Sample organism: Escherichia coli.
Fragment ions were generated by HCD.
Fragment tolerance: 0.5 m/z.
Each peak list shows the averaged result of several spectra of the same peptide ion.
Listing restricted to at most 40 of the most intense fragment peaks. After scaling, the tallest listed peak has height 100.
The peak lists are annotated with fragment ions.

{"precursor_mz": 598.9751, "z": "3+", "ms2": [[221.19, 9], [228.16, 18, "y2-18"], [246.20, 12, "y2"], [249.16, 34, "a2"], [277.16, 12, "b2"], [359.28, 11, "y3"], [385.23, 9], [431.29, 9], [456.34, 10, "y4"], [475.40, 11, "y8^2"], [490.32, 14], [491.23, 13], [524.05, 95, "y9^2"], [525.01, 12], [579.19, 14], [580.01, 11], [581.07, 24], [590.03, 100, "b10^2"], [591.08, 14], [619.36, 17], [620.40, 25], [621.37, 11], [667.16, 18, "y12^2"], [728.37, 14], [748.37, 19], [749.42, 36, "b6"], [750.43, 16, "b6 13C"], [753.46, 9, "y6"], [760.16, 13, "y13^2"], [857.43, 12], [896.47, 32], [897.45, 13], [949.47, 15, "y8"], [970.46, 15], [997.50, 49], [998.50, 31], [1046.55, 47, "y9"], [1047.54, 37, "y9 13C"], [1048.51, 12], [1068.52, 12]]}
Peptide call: LYWSAQPPVHC[Carbamidomethyl]PLAR (confidence 0.99)
Modifications: carbamidomethylation on C11
Calculated mass: 1793.9035 Da
Bond coverage: 9 of 14
Protein match: Glucans biosynthesis protein D (mdoD, P40120)
Protein positions: 412-426
Taxon: Escherichia coli
Order taken from the database: L1-Y2, S4-Q6, P8-V9, A14-R15